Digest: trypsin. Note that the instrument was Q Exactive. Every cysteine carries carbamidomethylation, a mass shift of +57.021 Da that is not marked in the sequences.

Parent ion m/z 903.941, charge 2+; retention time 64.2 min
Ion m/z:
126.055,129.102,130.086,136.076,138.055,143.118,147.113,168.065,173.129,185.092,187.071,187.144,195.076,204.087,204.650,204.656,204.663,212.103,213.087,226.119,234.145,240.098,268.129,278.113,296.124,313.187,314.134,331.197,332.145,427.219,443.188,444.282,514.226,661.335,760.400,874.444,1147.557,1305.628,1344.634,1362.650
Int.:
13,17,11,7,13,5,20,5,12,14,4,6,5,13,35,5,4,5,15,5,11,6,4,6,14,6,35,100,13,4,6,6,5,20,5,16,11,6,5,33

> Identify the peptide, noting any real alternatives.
{"ETTLGGTCLNVGCIPSK": "99%"}

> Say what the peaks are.
y1-H2O at 129.102, y1-NH3 at 130.086, y1 at 147.113, internal PS at 185.092, b2-H2O at 213.087, y2 at 234.145, y3-H2O at 313.187, b3-H2O at 314.134, y3 at 331.197, b3 at 332.145, b4-H2O at 427.219, y4 at 444.282, y6 at 661.335, y7 at 760.400, y8 at 874.444, y10 at 1147.557, y12 at 1305.628, y13-H2O at 1344.634, y13 at 1362.650

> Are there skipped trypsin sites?
No, none.

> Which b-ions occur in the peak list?
b3.